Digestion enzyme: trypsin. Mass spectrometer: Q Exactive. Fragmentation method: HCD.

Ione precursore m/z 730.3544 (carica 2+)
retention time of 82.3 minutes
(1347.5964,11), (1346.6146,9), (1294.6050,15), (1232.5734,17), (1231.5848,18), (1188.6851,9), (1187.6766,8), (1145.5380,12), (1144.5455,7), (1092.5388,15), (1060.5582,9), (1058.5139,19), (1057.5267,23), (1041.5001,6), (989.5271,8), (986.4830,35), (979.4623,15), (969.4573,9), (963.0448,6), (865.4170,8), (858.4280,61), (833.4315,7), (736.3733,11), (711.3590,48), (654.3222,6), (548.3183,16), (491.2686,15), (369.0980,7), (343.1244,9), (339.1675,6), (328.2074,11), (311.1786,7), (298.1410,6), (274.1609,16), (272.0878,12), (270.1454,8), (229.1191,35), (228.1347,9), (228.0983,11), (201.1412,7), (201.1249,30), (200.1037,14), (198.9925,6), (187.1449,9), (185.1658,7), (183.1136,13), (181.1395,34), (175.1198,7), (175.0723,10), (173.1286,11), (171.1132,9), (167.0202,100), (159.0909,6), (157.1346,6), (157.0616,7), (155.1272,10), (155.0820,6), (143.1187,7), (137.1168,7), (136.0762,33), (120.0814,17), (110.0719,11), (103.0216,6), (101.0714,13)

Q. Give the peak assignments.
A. immonium Q 101.07, immonium F 120.08, immonium Y 136.08, int SS-H2O 157.06, int SS 175.07, y1 181.14, int AQ 200.10, a2 201.12, b2 229.12, b3-H2O 298.14, y2-NH3 311.18, y2 328.21, y3 491.27, y5 711.36, y6 858.43, y7-NH3 969.46, y7 986.48, y8 1057.53, y9 1144.55, y10 1231.58, y11 1346.61

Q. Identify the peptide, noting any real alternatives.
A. LDSSAQFGYYFR[Label:13C(6)] 0.99

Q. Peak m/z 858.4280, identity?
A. The annotation at m/z 858.4280 is y6, which stands for the last 6 residues (FGYYFR), charge 1+.

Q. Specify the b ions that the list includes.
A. b2.

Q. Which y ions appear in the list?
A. y1, y2, y3, y5, y6, y7, y8, y9, y10 and y11.